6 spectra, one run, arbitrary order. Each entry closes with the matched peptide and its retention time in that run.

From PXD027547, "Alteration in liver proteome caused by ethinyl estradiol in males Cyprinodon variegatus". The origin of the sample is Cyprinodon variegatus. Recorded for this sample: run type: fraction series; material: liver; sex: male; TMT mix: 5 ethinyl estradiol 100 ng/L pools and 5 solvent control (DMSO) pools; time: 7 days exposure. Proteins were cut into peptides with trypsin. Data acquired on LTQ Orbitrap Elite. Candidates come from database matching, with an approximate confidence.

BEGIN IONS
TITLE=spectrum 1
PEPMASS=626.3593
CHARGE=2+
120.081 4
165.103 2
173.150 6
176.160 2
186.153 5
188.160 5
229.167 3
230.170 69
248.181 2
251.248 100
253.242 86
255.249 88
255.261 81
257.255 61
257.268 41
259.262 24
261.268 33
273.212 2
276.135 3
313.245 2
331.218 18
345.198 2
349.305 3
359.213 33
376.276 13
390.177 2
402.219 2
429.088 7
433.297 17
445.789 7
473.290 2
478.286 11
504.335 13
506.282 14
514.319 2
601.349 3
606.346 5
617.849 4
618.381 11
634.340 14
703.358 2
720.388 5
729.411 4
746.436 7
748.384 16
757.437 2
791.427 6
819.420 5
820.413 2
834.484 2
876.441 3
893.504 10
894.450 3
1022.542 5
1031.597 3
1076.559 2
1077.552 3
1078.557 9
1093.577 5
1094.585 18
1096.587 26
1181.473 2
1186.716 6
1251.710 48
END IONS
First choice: [+229.1629]-EFQNAGK[+229.1629] (confidence 99%)
Fragment ions:
mz,ion
230.170,tag ion
1251.710,prec
359.213,b1
331.218,a1
433.297,y2
748.384,b4
634.340,b3
506.282,b2
504.335,y3
376.276,y1
618.381,y4
478.286,a2
893.504,y6
746.436,y5
791.427,a5
720.388,a4
606.346,a3
819.420,b5
729.411,y5-NH3
617.849,prec-NH3 2+
120.081,imm. F
601.349,y4-NH3
876.441,b6
390.177,internal-FQN
Elution time: 65.3 minutes

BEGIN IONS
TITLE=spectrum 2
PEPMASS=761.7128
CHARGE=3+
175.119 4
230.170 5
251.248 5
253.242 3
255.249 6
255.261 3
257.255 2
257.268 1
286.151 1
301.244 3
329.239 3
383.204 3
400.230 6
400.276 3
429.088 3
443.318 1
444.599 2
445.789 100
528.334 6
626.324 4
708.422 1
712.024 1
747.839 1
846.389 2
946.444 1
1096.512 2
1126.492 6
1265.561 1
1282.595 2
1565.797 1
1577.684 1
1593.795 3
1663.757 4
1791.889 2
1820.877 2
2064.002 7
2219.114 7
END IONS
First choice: [+229.1629]-VAQPM[+15.9949]QTRPC[+57.0215]NEPEPQR (confidence 99%)
Fragment ions:
mz,ion
400.230,y3
1126.492,y9
528.334,b3
230.170,tag ion
626.324,y5
175.119,y1
301.244,a1
400.276,b2
1593.795,b12-CH4SO
329.239,b1
383.204,y3-NH3
1282.595,y10
1265.561,y10-NH3
286.151,y2-NH3
747.839,y12-NH3 2+
708.422,b5-CH4SO
Elution time: 48.6 minutes

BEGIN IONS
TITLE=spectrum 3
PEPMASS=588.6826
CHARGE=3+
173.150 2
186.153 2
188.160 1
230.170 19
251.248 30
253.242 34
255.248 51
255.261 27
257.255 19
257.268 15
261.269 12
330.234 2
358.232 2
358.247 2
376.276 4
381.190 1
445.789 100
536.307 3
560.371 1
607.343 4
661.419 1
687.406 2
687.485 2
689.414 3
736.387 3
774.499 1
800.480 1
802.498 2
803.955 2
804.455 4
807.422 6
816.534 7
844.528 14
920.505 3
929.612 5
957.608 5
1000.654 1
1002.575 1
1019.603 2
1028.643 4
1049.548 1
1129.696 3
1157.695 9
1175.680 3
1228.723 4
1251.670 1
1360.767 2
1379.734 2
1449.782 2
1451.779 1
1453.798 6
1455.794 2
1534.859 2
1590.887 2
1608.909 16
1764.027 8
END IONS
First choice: [+229.1629]-QK[+229.1629]EIAEAC[+57.0215]K[+229.1629] (confidence 99%)
Fragment ions:
mz,ion
230.170,tag ion
844.528,b3
1157.695,b6
1764.027,prec
816.534,a3
807.422,y5
929.612,a4
957.608,b4
607.343,y3
376.276,y1
1028.643,b5
1228.723,b7
1129.696,a6
536.307,y2
736.387,y4
920.505,y6
330.234,a1
358.247,b2 2+
358.232,b1
687.485,a2
1000.654,a5
1049.548,y7
Elution time: 63.2 minutes

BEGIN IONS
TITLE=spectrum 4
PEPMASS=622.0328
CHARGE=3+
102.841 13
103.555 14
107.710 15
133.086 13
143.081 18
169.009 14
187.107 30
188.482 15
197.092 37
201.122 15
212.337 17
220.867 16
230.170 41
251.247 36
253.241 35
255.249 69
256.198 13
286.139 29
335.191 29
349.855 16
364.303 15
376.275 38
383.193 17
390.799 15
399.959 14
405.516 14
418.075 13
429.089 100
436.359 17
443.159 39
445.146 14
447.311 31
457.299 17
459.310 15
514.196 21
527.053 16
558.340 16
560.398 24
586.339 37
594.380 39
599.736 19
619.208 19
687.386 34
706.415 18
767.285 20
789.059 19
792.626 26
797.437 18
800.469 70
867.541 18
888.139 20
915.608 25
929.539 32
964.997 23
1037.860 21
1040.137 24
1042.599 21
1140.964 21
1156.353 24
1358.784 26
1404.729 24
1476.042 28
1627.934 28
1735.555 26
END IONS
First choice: [+229.1629]-LNETLLEVEAFK[+229.1629] (confidence 98%)
Fragment ions:
mz,ion
800.469,b5
230.170,tag ion
594.380,y3
376.275,y1
586.339,b3
687.386,b4
1042.599,b7
457.299,b2
558.340,a3
Elution time: 165.8 minutes

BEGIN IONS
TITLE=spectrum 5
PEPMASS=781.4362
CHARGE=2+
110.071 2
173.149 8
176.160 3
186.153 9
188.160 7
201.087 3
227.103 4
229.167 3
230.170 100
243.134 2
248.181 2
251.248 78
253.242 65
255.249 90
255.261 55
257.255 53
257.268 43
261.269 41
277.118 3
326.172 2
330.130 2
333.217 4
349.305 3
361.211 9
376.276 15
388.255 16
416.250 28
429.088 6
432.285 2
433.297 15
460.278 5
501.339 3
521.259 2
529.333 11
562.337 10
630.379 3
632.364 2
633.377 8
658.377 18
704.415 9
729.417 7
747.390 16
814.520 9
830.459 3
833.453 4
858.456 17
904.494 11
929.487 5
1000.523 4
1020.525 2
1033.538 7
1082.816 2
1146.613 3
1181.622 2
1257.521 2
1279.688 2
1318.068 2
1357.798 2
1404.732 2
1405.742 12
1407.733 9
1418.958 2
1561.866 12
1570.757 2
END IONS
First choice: [+229.1629]-WIEAEAAEGK[+229.1629] (confidence 99%)
Fragment ions:
mz,ion
230.170,tag ion
416.250,b1
658.377,b3
858.456,b5
388.255,a1
376.276,y1
433.297,y2
1561.866,prec
529.333,b2
904.494,y7
562.337,y3
704.415,y5
633.377,y4
729.417,b4
1033.538,y8
929.487,b6
1000.523,b7
833.453,y6
1146.613,y9
501.339,a2
630.379,a3
830.459,a5
330.130,internal-EAE
Elution time: 109.1 minutes

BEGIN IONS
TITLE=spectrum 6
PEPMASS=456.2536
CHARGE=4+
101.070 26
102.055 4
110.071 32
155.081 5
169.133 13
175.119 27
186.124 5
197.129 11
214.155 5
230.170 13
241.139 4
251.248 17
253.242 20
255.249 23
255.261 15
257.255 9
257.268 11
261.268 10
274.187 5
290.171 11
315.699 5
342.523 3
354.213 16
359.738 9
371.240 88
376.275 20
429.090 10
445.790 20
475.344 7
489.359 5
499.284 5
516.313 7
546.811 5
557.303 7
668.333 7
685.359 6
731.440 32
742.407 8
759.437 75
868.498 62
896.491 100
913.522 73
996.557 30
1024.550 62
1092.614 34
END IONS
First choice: [+229.1629]-RFPEHQLQADPVR (confidence 99%)
Fragment ions:
mz,ion
896.491,b5
371.240,y3
759.437,b4
868.498,a5
1024.550,b6
731.440,a4
110.071,imm. H
996.557,a6
175.119,y1
101.070,imm. Q
354.213,y3-NH3
230.170,tag ion
169.133,internal-PV-CO
197.129,internal-PV
742.407,b4-NH3
516.313,b2-NH3
557.303,y5
668.333,y6-NH3
685.359,y6
274.187,y2
315.699,b3 2+
186.124,y3 2+
102.055,imm. E
Elution time: 62.5 minutes